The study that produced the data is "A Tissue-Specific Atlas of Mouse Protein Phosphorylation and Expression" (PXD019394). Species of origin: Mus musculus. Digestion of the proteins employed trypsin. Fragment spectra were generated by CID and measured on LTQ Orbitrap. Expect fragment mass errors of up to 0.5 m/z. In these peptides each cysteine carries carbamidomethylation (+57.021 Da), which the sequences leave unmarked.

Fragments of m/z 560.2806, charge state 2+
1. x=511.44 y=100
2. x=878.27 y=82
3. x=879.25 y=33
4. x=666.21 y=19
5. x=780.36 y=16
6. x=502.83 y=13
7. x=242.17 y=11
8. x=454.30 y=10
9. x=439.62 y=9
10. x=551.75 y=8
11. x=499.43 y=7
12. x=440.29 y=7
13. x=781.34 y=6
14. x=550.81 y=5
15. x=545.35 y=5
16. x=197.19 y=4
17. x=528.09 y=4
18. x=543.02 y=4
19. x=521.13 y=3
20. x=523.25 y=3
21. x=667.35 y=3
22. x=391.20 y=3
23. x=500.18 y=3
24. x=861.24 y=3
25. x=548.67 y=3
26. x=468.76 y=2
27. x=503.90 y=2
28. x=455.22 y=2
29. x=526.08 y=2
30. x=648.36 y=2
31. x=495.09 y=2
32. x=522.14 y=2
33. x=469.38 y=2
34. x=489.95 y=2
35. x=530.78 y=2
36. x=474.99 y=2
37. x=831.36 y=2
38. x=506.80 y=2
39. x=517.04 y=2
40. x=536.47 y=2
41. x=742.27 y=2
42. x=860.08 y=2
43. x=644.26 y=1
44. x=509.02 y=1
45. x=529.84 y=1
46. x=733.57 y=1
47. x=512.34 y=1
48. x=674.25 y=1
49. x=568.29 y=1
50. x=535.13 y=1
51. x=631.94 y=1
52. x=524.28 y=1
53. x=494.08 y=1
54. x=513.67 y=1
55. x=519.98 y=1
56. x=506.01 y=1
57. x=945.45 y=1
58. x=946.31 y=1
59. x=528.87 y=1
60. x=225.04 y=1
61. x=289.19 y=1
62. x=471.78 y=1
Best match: LKPDS(+79.97)PLNR
Certainty: 99%
Calculated monoisotopic mass: 1118.5485 Da
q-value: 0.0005
Protein: DNA-binding protein RFX2 (Rfx2, P48379)
Protein positions: 267-275
Fragment annotation: 511.44 (precursor-H3PO4 2+) | 878.27 (y(7)) | 879.25 (y(7) iso1) | 666.21 (y(5)) | 780.36 (y(7)-H3PO4) | 242.17 (b(2)) | 454.30 (b(4)) | 439.62 (y(7) 2+) | 499.43 (y(4)) | 523.25 (b(5)-H3PO4) | 667.35 (y(5) iso1) | 861.24 (y(7)-NH3) | 455.22 (b(4) iso1) | 648.36 (y(5)-H2O) | 568.29 (y(5)-H3PO4) | 524.28 (b(5)-H3PO4 iso1)